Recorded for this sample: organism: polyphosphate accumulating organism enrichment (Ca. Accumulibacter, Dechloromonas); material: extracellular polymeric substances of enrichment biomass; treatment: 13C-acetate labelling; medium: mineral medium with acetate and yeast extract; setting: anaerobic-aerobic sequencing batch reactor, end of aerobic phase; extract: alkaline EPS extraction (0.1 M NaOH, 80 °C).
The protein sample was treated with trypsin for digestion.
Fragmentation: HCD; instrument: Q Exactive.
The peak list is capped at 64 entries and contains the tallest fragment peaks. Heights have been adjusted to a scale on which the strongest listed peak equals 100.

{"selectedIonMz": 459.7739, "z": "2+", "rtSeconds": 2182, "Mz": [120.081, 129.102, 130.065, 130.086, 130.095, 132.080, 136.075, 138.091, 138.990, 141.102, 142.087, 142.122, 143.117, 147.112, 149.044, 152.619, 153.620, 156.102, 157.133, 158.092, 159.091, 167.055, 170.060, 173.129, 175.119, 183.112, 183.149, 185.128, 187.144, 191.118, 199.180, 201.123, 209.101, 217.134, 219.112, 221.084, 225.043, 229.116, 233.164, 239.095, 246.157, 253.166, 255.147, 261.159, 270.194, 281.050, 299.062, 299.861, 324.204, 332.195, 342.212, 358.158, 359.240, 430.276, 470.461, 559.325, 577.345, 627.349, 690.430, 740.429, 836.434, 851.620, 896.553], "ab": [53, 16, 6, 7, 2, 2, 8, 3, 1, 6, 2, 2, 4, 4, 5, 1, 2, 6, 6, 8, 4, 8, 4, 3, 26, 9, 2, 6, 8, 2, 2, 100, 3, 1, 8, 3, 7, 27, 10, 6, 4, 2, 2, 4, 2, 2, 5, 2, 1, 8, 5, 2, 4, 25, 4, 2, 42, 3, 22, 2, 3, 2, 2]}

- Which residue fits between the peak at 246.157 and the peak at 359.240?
  A gap of 113.083 fits leucine or isoleucine (L/I), residue mass 113.084.

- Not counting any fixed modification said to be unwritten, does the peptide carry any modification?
  None.

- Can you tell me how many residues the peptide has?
  Its length is 8 residues.

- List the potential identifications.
  DLLFALAR (0.99)

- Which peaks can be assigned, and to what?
    120.081 imm F
  157.133 int AL-CO
  158.092 y1-NH3
  175.119 y1
  185.128 int AL
  191.118 int FA-CO
  201.123 a2
  219.112 int FA
  229.116 b2
  233.164 int LF-CO
  246.157 y2
  261.159 int LF
  332.195 int LFA
  342.212 y3-NH3
  359.240 y3
  430.276 y4
  577.345 y5
  690.430 y6